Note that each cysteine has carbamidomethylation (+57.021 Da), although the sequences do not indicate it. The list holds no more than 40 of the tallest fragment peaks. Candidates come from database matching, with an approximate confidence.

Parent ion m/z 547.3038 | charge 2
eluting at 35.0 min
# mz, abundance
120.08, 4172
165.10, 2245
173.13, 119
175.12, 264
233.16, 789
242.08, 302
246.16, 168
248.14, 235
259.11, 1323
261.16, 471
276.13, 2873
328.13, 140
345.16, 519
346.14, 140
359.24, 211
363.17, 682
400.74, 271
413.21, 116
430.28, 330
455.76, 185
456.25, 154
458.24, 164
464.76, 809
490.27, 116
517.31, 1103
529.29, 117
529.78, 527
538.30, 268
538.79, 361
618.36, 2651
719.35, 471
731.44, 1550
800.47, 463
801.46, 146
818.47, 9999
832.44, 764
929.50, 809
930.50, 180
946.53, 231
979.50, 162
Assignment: FQSLTSALAR, probability 0.99
Modifications: none | Elemental formula: C48H80N14O15 | Bond coverage: 8 of 9 | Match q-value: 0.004 | Observed mass: 1092.593 Da | Termini: one end was not made by the enzyme | Order taken from the database: S6-A7
Marked peaks: 175.12 y1 | 246.16 y2 | 359.24 y3 | 517.31 y5 | 618.36 y6 | 731.44 y7 | 818.47 y8 | 946.53 y9 | 276.13 b2 | 363.17 b3 | 800.47 y8-H2O | 400.74 y8-H2O++ | 929.50 y9-NH3 | 464.76 y9-H2O++ | 259.11 b2-NH3 | 345.16 b3-H2O | 346.14 b3-NH3 | 458.24 b4-H2O | 248.14 a2 | 538.30 precursor-H2O++ | 538.79 precursor-NH3++ | 120.08 Imm-F | 801.46 y8-H2O isotope | 930.50 y9-NH3 isotope

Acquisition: Recorded for this sample: run type: standard; material: synthetic tryptic peptide pool. Spectra were recorded on Orbitrap Fusion ETD using HCD fragmentation. These are synthetic peptides, not a digest.